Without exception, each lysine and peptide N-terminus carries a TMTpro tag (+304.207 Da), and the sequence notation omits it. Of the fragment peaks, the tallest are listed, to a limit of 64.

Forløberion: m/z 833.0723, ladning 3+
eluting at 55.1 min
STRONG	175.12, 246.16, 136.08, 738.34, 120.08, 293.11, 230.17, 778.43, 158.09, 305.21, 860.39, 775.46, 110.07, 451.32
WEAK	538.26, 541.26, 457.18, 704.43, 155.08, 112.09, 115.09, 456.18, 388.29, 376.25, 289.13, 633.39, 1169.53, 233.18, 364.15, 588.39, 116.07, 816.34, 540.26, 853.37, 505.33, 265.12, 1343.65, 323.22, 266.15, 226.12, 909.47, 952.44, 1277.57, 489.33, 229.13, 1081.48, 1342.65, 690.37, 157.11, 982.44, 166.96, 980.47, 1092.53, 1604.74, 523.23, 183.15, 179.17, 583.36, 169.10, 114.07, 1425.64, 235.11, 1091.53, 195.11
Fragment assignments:
mz,ion
112.09,immonium R-NH3
120.08,immonium F
136.08,immonium Y
157.11,y1-H2O
158.09,y1-NH3
175.12,y1
229.13,y2-NH3
246.16,y2
265.12,EY-CO internal
293.11,EY internal
305.21,whole tag
364.15,AEY internal
376.25,b1
489.33,b2
538.26,y4
738.34,y6
778.43,b5
853.37,y7
860.39,y14(2+)
909.47,b6
952.44,y8
980.47,b15(2+)
1081.48,y9
1277.57,y11-NH3
Top hit: AISSDMFFGREVDAEYEAR, 99%
Modified residues: only the fixed ones; Chemical formula: C103[13C]7H166N26[15N]2O36S; Calculated mass: 2496.1916 Da; Mass error: +1.4 ppm; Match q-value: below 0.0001; Protein: ADP-ribosylation factor GTPase-activating protein 2 (ARFGAP2, Q8N6H7); Protein positions: 430-448; Organism: Homo sapiens; Residues the ladder does not order: S3-D5, F7-R10, A14-E15, Y16-E17

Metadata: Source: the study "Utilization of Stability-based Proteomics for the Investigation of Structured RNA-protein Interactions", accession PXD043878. The origin of the sample is Homo sapiens. Conditions of this sample: strain: LNCaP; material: nuclear lysate. enzyme=trypsin. Acquisition details: instrument Orbitrap Exploris 480, fragmentation HCD.